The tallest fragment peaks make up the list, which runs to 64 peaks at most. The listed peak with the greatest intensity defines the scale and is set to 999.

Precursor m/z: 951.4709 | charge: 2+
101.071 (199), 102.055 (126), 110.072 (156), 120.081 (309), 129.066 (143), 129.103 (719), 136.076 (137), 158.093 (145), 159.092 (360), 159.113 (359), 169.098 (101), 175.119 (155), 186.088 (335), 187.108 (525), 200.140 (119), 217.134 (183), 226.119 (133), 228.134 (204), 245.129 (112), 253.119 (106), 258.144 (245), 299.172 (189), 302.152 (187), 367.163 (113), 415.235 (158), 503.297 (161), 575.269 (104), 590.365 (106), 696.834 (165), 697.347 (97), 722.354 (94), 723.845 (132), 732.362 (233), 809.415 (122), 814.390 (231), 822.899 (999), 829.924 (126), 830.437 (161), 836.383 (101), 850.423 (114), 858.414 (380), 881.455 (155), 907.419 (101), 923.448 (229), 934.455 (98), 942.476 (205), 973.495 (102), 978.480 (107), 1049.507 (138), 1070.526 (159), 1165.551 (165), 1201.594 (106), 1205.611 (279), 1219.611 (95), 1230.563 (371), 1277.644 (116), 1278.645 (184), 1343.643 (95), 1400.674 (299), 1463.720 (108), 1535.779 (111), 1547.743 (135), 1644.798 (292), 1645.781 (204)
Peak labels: 253.119 (y2); 367.163 (y3); 809.415 (y7); 923.448 (y8); 1070.526 (y9); 1230.563 (y10); 1343.643 (y11); 1400.674 (y12); 1547.743 (y13); 1644.798 (y14); 822.899 (y14²⁺); 858.414 (y15²⁺); 187.108 (b2); 258.144 (b3); 1535.779 (b14); 169.098 (b2-H2O); 814.390 (b8-H2O); 159.113 (a2); 942.476 (precursor-H2O²⁺); 158.093 (int. NA-CO); 186.088 (int. NA); 200.140 (int. IN-CO); 217.134 (int. PF-CO); 228.134 (int. IN); 245.129 (int. PF); 299.172 (int. INA); 302.152 (int. PFG); 415.235 (int. VAPF); 575.269 (int. PFGLC(cam)); 120.081 (immonium F); 136.076 (immonium Y)
Peptide candidates:
#1 SVAPFGLC(cam)FNSNKINAY	99%
Elemental formula: C86H128N22O25S; Precursor mass error: +6.9 ppm; Explained intensity: 57%; Cleavages seen: 11 of 16; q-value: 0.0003; Termini: one end was not made by the enzyme

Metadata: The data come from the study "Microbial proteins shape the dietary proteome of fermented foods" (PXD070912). Sample details: material: tempeh; extract: SDS lysate, S-Trap tryptic peptides. The proteins underwent trypsin digestion. Fragment spectra were generated by HCD and measured on Orbitrap Exploris 480.